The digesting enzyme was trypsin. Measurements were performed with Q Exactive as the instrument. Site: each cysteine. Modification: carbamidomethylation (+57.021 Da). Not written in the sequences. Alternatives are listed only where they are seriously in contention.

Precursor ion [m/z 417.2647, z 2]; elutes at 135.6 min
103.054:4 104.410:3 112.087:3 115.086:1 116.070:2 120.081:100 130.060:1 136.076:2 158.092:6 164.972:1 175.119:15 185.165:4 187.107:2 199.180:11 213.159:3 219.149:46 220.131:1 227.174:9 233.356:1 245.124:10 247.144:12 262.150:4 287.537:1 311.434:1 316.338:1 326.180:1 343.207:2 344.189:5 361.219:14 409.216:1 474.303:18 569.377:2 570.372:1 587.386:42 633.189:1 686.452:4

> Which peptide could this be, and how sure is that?
FVLIVSR (prob. 99%)

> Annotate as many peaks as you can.
immonium F at 120.081, a2 at 219.149, y5 at 587.386, y4 at 474.303, y1 at 175.119, y3 at 361.219, b2 at 247.144, internal LI-CO at 199.180, y2-NH3 at 245.124, internal LI at 227.174, y1-NH3 at 158.092, y3-NH3 at 344.189, internal VL-CO at 185.165, y6 at 686.452, y2 at 262.150, immonium R-NH3 at 112.087, internal VL at 213.159, internal VS at 187.107, y5-H2O at 569.377, y3-H2O at 343.207

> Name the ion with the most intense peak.
m/z 120.081 represents immonium F, namely the immonium ion of phenylalanine.

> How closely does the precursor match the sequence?
We calculate m/z 417.2658, so the error is -2.7 ppm.

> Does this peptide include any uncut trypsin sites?
No missed sites.